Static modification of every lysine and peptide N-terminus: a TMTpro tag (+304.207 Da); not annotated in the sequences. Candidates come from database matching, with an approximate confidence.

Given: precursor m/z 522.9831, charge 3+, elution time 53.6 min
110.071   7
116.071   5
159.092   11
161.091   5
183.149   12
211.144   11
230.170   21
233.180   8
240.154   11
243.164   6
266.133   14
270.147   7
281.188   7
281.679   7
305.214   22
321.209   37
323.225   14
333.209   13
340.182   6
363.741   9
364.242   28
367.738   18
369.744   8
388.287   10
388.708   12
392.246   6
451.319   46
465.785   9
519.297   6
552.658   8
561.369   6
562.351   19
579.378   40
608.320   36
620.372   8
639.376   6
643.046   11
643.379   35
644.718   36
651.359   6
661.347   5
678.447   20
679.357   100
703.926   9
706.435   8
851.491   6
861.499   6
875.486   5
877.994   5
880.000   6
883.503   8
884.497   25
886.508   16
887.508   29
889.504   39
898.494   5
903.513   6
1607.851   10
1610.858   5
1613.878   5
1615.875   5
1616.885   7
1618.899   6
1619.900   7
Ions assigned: 451.32: y1 +K | 579.38: y2 +Q | 678.45: y3 +V | 392.25: b1 +S | 608.32: b3 +SE | 679.36: b4 +A | 561.37: y2-H2O | 562.35: y2-NH3 | 281.68: y2-NH3++ | 661.35: b4-H2O | 651.36: a4 | 305.21: cleaved tag
Sequences that fit: {"SSEAPLVQK": 0.99}
PTMs: only the fixed ones
Monoisotopic mass: 1565.9274 Da
Precursor mass error: +0.0 ppm
Explained intensity: 34%
From protein: Nesprin-2 (SYNE2, Q8WXH0)
Protein positions: 2106-2114
Organism: Homo sapiens
Cleavage: one end was not made by the enzyme
Order not fixed by the main ion series: S2-E3, P5-L6

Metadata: The sample was taken from Homo sapiens. The study asks how MEK inhibition changes the repertoire of MHC-I-presented peptides in NRAS or BRAF mutant melanoma cell lines. Quantitative immunopeptidomics, with ubiquitination and protein expression profiling, compared MEK inhibitor-treated cells with controls to find upregulated tumor antigens that can then be targeted with pMHC-specific T cell engagers and antibody drug conjugates. Sample details: strain: SK-MEL-28; material: melanoma cells. Protein digestion was performed with trypsin. Instrument used: Orbitrap Exploris 480. Fragmentation used: HCD.